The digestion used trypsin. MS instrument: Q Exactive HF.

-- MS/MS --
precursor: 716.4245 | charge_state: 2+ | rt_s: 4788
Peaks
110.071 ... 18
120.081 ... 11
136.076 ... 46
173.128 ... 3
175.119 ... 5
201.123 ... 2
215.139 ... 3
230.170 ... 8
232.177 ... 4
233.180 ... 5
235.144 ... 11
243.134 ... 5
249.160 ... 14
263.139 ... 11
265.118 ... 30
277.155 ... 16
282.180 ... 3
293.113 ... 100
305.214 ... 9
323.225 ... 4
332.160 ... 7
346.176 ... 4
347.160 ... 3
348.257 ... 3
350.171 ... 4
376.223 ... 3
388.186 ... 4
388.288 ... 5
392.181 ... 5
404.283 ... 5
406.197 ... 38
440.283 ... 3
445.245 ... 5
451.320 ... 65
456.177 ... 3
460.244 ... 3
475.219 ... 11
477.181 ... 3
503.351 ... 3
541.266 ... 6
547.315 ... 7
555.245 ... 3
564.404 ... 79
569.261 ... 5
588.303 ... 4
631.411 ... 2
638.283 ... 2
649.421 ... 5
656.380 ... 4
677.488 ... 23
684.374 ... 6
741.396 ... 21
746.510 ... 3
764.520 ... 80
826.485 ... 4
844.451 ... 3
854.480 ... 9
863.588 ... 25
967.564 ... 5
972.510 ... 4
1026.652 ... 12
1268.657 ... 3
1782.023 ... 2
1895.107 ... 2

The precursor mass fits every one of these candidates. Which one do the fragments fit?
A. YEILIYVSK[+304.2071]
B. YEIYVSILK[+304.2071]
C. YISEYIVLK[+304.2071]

Choice B, YEIYVSILK[+304.2071]. In terms of matched b and y ions, the counts are 4 for A, 9 for B and 3 for C.

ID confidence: 0.99
Annotation: immonium Y (136.08) | int. SI-CO (173.13) | int. SI (201.12) | int. EI-CO (215.14) | int. YV-CO (235.14) | int. EI (243.13) | int. IY-CO (249.16) | int. YV (263.14) | a(2) (265.12) | int. IY (277.16) | b(2) (293.11) | whole tag (305.21) | int. YVS-H2O (332.16) | int. YVS (350.17) | int. IYV (376.22) | b(3)-H2O (388.19) | b(3) (406.20) | y(1) (451.32) | a(4) (541.27) | y(2) (564.40) | b(4) (569.26) | y(3) (677.49) | y(4)-H2O (746.51) | y(4) (764.52) | y(5) (863.59) | y(6) (1026.65)